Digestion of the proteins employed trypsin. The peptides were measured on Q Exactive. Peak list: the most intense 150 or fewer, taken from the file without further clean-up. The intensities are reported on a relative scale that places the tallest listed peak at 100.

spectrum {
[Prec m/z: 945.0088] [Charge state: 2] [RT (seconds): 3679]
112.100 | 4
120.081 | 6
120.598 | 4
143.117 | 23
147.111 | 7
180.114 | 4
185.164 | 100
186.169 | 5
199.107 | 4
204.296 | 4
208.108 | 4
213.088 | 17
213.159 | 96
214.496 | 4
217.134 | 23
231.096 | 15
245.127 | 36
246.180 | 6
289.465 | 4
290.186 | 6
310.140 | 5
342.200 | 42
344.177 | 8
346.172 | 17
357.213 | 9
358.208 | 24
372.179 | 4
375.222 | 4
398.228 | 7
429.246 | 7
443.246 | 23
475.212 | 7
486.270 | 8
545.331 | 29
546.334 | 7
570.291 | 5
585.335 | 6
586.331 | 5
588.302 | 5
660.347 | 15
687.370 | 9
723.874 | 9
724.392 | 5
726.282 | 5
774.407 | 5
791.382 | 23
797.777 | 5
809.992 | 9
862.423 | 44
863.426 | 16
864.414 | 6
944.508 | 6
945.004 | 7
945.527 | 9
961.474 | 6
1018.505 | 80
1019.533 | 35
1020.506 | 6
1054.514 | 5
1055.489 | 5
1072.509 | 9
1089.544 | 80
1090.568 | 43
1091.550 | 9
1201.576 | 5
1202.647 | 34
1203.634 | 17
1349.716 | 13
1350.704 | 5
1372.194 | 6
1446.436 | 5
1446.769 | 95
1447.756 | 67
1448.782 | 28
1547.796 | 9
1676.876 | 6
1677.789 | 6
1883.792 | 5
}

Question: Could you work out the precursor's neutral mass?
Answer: The expression (m/z − 1.00728) × 2 evaluates to 1888.003 Da.

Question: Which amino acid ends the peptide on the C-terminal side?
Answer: Lysine (K)

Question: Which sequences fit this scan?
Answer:
  VIETPFIAGVAMDGIEVK 99%

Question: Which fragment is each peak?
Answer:
- imm F, 120.08
- y1, 147.11
- a2, 185.16
- a2 iso1, 186.17
- TP internal, 199.11
- ET-H2O internal, 213.09
- b2, 213.16
- PF-CO internal, 217.13
- ET internal, 231.10
- PF internal, 245.13
- y2, 246.18
- b3, 342.20
- IET internal, 344.18
- TPF internal, 346.17
- y3-H2O, 357.21
- PFI internal, 358.21
- y3, 375.22
- PFIA internal, 429.25
- b4, 443.25
- ETPF internal, 475.21
- PFIAG internal, 486.27
- y5, 545.33
- y5 iso1, 546.33
- PFIAGV internal, 585.34
- y6, 660.35
- b6, 687.37
- y14^2+, 723.87
- y15^2+, 774.41
- y7, 791.38
- y8, 862.42
- y8 iso1, 863.43
- precursor^2+, 945.00
- y10, 1018.51
- y11-NH3, 1072.51
- y11, 1089.54
- y12, 1202.65
- y13, 1349.72
- y14, 1446.77
- y15, 1547.80
- y16, 1676.88

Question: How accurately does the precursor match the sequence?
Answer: By calculation the m/z is 945.0081, which means an error of +0.8 ppm.

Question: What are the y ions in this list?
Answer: y1, y2, y3, y5, y6, y7, y8, y10, y11, y12, y13, y14, y15 and y16.

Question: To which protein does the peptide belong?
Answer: Flotillin-like protein FloA (floA, P54466), residues 132 to 149.

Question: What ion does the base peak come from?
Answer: That peak, m/z 185.164, is a2: the first 2 residues (VI), charge 1+, minus CO.